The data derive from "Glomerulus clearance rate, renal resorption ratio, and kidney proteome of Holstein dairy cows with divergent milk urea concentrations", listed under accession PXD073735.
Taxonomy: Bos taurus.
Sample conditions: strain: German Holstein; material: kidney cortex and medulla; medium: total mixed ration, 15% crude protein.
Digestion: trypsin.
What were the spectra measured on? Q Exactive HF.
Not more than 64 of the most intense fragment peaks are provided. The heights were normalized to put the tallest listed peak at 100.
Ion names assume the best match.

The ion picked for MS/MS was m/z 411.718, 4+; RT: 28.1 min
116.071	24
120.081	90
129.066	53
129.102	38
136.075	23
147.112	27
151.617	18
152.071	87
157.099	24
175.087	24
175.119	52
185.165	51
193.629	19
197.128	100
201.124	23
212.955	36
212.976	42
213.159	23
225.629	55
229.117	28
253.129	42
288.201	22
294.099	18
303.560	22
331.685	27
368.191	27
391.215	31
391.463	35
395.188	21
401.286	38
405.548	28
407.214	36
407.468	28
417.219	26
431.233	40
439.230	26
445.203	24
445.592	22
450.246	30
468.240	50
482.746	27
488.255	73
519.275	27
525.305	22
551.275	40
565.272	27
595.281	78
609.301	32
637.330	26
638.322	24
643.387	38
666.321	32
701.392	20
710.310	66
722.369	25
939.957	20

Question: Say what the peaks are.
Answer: y1-H2O = 129.102; y1 = 147.112; y3-CH4SO^2+ = 193.629; y3^2+ = 225.629; b6-H2O^2+ = 331.685; y10^3+ = 405.548; p-H2O^4+ = 407.214; p-H2O^4+ 13C = 407.468; b8-H2O^2+ = 431.233; y11^3+ = 439.230; y3 = 450.246; y12^3+ = 468.240; y8^2+ = 482.746; y9-CH4SO^2+ = 519.275; b5-H2O = 525.305; y9^2+ = 551.275; y4 = 565.272; y5 = 666.321; y6-CH4SO = 701.392

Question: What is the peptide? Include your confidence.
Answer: QISTLHAQVTDM[Oxidation]RK
Match confidence: 0.99
Runners-up: none close

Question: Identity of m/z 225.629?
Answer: That peak, m/z 225.629, is y3^2+: the last 3 residues (MRK), charge 2+.

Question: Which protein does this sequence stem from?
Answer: Myosin-9 (MYH9, F1MQ37), residues 1358 to 1371 (shared; other genes: 1).

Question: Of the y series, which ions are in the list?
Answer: y1, y3, y4, y5, y8, y9, y10, y11 and y12.